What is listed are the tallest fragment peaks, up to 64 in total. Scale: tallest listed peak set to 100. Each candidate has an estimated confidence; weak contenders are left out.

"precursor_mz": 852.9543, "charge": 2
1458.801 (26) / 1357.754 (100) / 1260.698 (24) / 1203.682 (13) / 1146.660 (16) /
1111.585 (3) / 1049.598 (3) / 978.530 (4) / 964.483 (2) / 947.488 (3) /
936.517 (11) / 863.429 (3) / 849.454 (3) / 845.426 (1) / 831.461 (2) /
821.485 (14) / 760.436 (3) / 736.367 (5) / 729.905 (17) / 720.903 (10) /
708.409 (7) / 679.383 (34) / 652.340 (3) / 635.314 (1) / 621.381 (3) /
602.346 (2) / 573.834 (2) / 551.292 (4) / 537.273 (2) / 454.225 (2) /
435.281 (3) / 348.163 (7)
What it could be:
1) VM(ox)TPGGPLDLSSVLFR	firm
Mods: oxidation on M2; Molecular formula: C76H125N19O23S; Monoisotopic mass: 1703.8916 Da; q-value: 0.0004; Cleavage: one end was not made by the enzyme; Residues whose order the peaks leave open: V1-M2, S12-V13, L14-R16
Fragment annotation:
y13	1357.75
y13²⁺	679.38
y14	1458.80
y12	1260.70
y14²⁺	729.91
y10	1146.66
y7	821.49
y11	1203.68
y8	936.52
y14-H2O²⁺	720.90
b3	348.16
y6	708.41
y9	1049.60
y5	621.38
y3	435.28
y10²⁺	573.83
y11²⁺	602.35
PGGPLD internal	537.27

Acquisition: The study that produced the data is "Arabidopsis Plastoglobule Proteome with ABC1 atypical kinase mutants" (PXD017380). This one is from Arabidopsis thaliana. Sample details: strain: Col-0; time: 2.5 weeks growth; medium: soil, 16 hour photoperiod. Proteins were proteolysed with trypsin. Data acquired on Q Exactive.